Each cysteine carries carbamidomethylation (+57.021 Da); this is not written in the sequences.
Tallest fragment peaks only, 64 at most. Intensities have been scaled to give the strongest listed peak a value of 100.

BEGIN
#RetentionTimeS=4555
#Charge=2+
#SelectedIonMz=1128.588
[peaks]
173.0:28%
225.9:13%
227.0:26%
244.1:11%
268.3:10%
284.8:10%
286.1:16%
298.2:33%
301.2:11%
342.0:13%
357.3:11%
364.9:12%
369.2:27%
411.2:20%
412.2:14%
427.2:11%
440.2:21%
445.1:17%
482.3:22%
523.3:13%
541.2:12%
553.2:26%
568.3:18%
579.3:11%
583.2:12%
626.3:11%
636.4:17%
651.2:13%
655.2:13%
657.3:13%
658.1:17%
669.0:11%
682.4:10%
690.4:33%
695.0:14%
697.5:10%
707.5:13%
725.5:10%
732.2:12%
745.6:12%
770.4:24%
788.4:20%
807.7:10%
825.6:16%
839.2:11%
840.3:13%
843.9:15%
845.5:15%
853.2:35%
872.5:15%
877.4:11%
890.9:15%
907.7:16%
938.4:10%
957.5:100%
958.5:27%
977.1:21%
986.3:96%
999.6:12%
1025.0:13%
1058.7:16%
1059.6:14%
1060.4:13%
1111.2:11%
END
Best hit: TALPEAAAQTMLTPGIHAAYTK
Probability: 0.99
PTMs: none
Elemental formula: C100H162N26O31S
Backbone bonds with an ion: 11 of 21
Order taken from the database: T1-A2, P4-A6, T10-L12, P14-I16, Y20-K22
Peaks accounted for: {"173.0": "b2", "286.1": "b3", "411.2": "y3", "482.3": "y4", "553.2": "y5", "583.2": "b6", "626.3": "a7", "636.4": "b7-H2O", "690.4": "y6", "697.5": "a8", "707.5": "b8-H2O", "725.5": "b8", "853.2": "b9", "957.5": "y9", "958.5": "y9 isotope", "986.3": "y19^2+", "1058.7": "y10", "1059.6": "y10 isotope"}

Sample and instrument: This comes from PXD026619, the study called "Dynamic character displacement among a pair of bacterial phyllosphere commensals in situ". Species listed for the study: Rhizobium sp. Leaf68 and Sphingomonas sp. Leaf257. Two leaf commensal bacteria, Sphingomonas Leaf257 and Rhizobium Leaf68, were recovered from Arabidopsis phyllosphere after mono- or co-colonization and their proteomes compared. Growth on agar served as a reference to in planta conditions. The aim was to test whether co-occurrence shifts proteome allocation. The proteins underwent trypsin digestion. The fragmentation method was HCD, and the measurements were made on Orbitrap Fusion. Fragment tolerance: 0.5 m/z.